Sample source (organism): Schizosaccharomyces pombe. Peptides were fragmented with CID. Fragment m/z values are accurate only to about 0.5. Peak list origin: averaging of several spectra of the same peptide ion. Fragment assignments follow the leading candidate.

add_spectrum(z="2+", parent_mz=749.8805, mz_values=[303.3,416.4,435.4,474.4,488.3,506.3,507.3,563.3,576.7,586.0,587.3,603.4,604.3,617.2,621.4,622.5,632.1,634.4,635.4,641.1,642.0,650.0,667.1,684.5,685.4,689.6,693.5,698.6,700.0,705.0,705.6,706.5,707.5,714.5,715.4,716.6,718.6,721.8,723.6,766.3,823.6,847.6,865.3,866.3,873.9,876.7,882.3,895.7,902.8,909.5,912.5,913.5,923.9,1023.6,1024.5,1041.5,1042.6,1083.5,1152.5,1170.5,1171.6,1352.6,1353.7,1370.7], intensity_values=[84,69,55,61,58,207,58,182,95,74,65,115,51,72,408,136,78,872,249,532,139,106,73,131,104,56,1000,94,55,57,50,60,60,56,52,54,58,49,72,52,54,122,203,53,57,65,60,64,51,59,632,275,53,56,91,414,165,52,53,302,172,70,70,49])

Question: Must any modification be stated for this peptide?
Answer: No, none.

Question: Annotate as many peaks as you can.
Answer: y2 303.3, y3 416.4, y4 563.3, y5 634.4, y7 912.5, y8 1041.5, y9 1170.5, y10++ 650.0, y11++ 693.5, b5 587.3, b7 865.3, b9 1083.5, b11 1352.6, y8-H2O 1023.6, y8-NH3 1024.5, y9-H2O 1152.5, y11-H2O++ 684.5, y5 iso1 635.4, b7 iso1 866.3, y7 iso1 913.5, y8 iso1 1042.6, y9 iso1 1171.6, b11 iso1 1353.7

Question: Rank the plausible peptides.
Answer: ISQEEYDAFIRK
Conf.: near certain, 99%

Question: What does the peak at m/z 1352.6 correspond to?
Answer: m/z: 1352.6 | Ion: b11 | Description: the first 11 residues (ISQEEYDAFIR), charge 1+

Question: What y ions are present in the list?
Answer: y2, y3, y4, y5, y7, y8, y9, y10 and y11.